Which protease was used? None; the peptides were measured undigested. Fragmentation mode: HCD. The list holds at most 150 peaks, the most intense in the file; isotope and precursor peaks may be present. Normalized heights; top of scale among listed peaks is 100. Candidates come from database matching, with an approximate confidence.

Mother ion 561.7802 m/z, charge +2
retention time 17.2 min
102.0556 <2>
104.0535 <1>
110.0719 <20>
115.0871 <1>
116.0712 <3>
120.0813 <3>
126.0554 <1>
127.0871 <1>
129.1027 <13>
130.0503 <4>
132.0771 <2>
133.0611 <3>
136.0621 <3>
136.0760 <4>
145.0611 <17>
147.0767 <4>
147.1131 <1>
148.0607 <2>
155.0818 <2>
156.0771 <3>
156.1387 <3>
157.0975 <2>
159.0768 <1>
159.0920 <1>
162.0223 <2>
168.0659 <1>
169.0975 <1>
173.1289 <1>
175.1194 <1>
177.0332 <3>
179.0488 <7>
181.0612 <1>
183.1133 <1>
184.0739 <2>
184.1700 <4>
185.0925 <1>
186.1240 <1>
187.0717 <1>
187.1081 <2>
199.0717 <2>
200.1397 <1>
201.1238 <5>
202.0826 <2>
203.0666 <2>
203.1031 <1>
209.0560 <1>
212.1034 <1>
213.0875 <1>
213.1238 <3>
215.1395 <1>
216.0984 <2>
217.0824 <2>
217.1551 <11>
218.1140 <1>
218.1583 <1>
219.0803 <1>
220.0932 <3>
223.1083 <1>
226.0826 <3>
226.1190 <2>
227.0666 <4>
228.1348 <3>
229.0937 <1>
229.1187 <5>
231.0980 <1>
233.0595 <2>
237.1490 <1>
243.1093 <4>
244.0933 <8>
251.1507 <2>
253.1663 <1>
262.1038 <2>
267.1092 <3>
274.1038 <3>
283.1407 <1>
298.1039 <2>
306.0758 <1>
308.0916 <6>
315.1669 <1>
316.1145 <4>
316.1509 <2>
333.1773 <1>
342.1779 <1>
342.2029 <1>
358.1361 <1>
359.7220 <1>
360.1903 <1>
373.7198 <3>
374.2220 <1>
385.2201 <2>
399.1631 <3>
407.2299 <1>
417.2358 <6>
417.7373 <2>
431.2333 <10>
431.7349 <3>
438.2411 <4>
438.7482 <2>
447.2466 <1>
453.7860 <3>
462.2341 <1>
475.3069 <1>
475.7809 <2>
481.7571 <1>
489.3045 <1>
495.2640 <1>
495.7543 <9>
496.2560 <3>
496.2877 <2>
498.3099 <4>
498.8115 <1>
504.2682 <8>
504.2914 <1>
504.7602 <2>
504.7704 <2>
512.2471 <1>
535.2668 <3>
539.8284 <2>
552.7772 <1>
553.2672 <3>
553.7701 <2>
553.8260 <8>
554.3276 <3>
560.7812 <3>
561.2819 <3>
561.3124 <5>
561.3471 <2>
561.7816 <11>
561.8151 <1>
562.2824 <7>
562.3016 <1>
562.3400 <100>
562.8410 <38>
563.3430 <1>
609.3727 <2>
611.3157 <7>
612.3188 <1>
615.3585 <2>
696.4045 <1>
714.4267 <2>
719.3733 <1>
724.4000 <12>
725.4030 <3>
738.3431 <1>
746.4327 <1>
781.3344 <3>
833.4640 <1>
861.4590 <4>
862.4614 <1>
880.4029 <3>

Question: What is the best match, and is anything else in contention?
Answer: DIRPEIHEN
Probability: 0.99
Other possibilities: none

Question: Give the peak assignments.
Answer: immonium E (102.0556), immonium H (110.0719), y1 (133.0611), a2 (201.1238), b2 (229.1187), y2-H2O (244.0933), y2 (262.1038), b3 (385.2201), y3 (399.1631), b7++ (431.2333), b7++ iso1 (431.7349), y8-H2O++ (495.2640), b8++ (495.7543), b8++ iso1 (496.2560), int. IRPE (496.2877), y8++ (504.2682), y8++ iso1 (504.7704), y4 (512.2471), p-H2O++ (552.7772), p-NH3++ (553.2672), p-NH3++ iso1 (553.7701), p++ (561.7816), p++ iso1 (562.2824), b5 (611.3157), b5 iso1 (612.3188), a6 (696.4045), b6 (724.4000), b6 iso1 (725.4030), y6 (738.3431), a7 (833.4640), b7 (861.4590), b7 iso1 (862.4614)

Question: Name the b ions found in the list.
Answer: b2, b3, b5, b6, b7 and b8.

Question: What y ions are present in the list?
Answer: y1, y2, y3, y4, y6 and y8.

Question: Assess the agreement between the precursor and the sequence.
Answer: Theory gives m/z 561.7805; the error is then -0.6 ppm.

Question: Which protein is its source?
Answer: V-type proton ATPase subunit G 1 (Atp6v1g1, Q9CR51), residues 105 to 113.